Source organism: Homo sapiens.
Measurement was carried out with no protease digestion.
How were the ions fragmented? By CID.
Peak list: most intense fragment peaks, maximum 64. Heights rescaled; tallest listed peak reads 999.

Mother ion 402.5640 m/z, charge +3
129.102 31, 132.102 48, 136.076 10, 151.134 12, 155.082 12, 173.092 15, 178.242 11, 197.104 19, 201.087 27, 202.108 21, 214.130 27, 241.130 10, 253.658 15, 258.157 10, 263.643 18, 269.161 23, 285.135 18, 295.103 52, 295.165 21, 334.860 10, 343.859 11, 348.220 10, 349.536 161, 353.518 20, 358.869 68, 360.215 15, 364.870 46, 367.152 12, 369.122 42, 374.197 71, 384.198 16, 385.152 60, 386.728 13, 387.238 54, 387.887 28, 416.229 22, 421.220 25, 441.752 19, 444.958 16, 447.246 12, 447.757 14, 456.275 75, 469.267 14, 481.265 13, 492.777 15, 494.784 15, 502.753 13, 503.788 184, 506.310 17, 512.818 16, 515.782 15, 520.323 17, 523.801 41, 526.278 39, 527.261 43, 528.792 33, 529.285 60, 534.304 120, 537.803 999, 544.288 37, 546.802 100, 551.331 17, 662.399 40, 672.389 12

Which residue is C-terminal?
L/I, that is, leucine or isoleucine.

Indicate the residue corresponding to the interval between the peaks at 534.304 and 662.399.
Delta = 128.095; match: lysine (K) (residue mass 128.095).

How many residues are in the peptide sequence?
The peptide has 9 residues.

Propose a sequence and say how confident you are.
TRYLKQFHL - 0.99

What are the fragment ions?
534.304 = b4, 529.285 = b8-NH3++, 132.102 = y1, 527.261 = y4-NH3, 662.399 = b5, 526.278 = y4-H2O, 544.288 = y4, 528.792 = b8-H2O++, 421.220 = b3, 269.161 = y2, 416.229 = y3, 202.108 = b3-H2O++, 285.135 = int FH, 506.310 = a4, 469.267 = b7++, 386.728 = b6-H2O++, 672.389 = y5, 258.157 = b2, 241.130 = b2-NH3, 136.076 = Y immonium

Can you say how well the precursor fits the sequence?
That is an error of -1.2 ppm, since the calculated m/z is 402.5645.

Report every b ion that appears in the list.
b2, b3, b4, b5 and b7.

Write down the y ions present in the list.
y1, y2, y3, y4 and y5.

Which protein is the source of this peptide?
Glycylpeptide N-tetradecanoyltransferase 1 (NMT1, P30419), residues 354 to 362.